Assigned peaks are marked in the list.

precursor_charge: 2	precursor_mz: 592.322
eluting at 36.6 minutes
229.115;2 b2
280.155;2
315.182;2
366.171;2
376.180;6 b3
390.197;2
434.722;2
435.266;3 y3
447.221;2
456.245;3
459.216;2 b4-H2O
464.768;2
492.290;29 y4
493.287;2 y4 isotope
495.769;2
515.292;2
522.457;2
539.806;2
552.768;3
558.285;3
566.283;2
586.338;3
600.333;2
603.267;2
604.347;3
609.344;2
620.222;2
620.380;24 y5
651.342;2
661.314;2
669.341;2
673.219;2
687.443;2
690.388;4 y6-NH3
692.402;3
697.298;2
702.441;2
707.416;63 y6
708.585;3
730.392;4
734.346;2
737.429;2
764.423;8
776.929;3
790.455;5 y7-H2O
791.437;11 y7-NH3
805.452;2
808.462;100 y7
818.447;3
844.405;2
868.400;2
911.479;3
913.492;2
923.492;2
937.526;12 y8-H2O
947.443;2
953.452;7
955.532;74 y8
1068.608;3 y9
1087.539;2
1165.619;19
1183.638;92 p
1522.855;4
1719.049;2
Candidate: DLFTSKGLFR - confident
Calculated mass: 1182.6397 Da | Explained intensity: 76% | Bonds covered: 7 of 9 | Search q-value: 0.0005 | Organism: Homo sapiens | Precursor neutral mass: 1182.629 Da

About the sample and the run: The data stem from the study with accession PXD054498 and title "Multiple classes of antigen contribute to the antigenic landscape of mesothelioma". Species: Homo sapiens. Recorded for this sample: material: pleural effusion cells; clinical group: epithelioid malignant pleural mesothelioma; extract: HLA class I peptides (W6/32 immunoprecipitation). The peptides were analyzed without enzymatic digestion. The instrument used was Bruker Daltonics timsTOF series.